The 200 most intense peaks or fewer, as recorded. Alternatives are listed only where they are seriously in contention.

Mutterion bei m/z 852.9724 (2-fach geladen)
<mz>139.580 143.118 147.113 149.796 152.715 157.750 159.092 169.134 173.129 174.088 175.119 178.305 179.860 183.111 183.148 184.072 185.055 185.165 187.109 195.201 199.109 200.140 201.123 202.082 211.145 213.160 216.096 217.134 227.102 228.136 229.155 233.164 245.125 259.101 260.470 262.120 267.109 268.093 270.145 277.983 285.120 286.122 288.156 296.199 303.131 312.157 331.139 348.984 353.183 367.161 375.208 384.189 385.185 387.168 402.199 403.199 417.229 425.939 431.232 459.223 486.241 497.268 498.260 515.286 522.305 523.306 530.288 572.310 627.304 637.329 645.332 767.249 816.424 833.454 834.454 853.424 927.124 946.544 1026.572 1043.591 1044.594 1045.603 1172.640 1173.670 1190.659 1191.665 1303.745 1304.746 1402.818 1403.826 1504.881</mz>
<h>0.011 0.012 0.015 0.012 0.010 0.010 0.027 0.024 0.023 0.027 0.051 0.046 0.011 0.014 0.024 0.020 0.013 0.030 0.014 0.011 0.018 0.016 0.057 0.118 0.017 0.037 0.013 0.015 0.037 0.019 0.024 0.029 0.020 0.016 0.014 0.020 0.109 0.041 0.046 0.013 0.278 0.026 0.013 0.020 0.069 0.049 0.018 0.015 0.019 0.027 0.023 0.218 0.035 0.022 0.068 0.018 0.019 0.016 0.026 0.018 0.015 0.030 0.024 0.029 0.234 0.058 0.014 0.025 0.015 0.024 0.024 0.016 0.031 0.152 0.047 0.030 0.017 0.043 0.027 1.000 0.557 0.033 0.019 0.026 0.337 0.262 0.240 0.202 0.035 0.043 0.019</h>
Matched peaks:
- y1+ +R, 175.12
- y4+ +FLS, 522.31
- y5+ +N[Deamidated], 637.33
- y7+ +PV, 833.45
- y7++, 417.23
- y8+ +L, 946.54
- y9+ +P, 1043.59
- y10+ +F, 1190.66
- y11+ +I, 1303.75
- y12+ +V, 1402.82
- b2+ +NS, 202.08
- b3+ +T, 303.13
- b4+ +V, 402.20
- b5+ +I, 515.29
- y2-NH3+, 245.13
- y7-NH3+, 816.42
- y9-NH3+, 1026.57
- y10-H2O+, 1172.64
- b2-H2O+, 184.07
- b2-NH3+, 185.06
- b3-H2O+, 285.12
- b4-H2O+, 384.19
- b5-H2O+, 497.27
- b5-NH3+, 498.26
- b6-NH3+, 645.33
- a2+, 174.09
- int(TV-CO), 173.13
- int(PL-CO), 183.15
- int(VI-CO), 185.17
- int(TV), 201.12
- int(PL), 211.15
- int(VI), 213.16
- int(STV-H2O), 270.15
- int(STV), 288.16
- int(PVN[Deamidated]), 312.16
- int(PVN[Deamidated]F), 459.22
- int(PVN[Deamidated]FL), 572.31
- b3-H2O+ iso1, 286.12
- b4+ iso1, 403.20
- y4+ iso1, 523.31
- y7+ iso1, 834.45
- y9+ iso1, 1044.59
- y9+ iso2, 1045.60
- y10+ iso1, 1191.67
- y11+ iso1, 1304.75
- y12+ iso1, 1403.83
Hits: {"NSTVIFPLPVN[Deamidated]FLSR": "99%"}
Modified residues: deamidation on N11
Elemental formula: C80H125N19O22
Mass error: +3.3 ppm
Explained intensity: 83%
Backbone bonds with an ion: 10 of 14
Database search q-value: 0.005
Observed mass: 1703.930 Da

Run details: Protease used: trypsin. The measurements were made on Orbitrap Fusion Lumos.